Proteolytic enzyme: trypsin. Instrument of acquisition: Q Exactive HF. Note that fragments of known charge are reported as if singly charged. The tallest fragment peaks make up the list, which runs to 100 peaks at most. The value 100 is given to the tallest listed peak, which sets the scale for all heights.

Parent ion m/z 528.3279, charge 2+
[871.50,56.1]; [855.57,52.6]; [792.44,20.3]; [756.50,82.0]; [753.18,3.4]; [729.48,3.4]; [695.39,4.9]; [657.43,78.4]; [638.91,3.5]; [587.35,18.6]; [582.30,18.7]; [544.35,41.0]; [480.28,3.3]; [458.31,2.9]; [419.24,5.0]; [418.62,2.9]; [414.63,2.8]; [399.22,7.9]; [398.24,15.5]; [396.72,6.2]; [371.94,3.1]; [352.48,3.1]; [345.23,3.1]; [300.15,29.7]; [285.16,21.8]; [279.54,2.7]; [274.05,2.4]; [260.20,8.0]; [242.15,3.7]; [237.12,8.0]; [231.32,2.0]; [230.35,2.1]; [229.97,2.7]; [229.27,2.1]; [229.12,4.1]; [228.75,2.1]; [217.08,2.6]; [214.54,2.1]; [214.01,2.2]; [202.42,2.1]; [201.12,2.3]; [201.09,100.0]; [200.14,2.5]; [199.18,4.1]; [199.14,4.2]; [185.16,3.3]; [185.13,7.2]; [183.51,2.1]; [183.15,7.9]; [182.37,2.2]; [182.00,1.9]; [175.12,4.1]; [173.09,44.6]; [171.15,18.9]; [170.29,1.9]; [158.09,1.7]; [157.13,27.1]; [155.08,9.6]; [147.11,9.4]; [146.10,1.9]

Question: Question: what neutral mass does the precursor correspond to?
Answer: In daltons, 1054.641, from (m/z − 1.00728) × 2.

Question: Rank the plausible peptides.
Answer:
1) AEVVLGNIIK - 0.99

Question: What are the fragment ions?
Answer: 147.11 [y1]; 171.15 [internal VV-CO]; 173.09 [a2]; 199.14 [internal VV]; 201.09 [b2]; 201.12 [internal EV-CO]; 229.12 [internal EV]; 260.20 [y2]; 285.16 [internal LGN]; 300.15 [b3]; 398.24 [internal LGNI]; 399.22 [b4]; 544.35 [y5]; 657.43 [y6]; 756.50 [y7]; 855.57 [y8]

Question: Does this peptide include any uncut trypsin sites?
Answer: Zero.

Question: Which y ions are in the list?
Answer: y1, y2, y5, y6, y7 and y8.

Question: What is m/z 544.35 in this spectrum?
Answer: m/z 544.35 represents y5, namely the last 5 residues (GNIIK), charge 1+.

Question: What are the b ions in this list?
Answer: b2, b3 and b4.